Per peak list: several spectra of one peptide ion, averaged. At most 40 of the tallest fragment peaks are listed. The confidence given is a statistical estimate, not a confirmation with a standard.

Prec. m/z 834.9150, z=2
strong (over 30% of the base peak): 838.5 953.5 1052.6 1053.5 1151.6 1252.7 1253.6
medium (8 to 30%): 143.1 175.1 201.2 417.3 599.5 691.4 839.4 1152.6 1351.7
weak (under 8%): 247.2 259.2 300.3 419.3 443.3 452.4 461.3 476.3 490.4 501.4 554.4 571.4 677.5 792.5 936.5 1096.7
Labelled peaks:
y1 175.1
y6 691.4
y7 838.5
y8 953.5
y9 1052.6
y10 1151.6
y11 1252.7
y12 1351.7
b4 417.3
y8-NH3 936.5
b3-H2O 300.3
b5-NH3 501.4
b6-H2O 599.5
a2 143.1
a5 490.4
y7 M+1 839.4
y9 M+1 1053.5
y10 M+1 1152.6
y11 M+1 1253.6
Best hit: GLFVTVVDFSEENGR, 0.99
Modified residues: none
Intensity explained: 89%
Bond coverage: 8 of 14
Stretches of unproven order: G1-F3, S10-G14

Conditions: The origin of the sample is Zea mays. The experiment used HCD for fragmentation. MS2 resolution: low (0.5 m/z tolerance).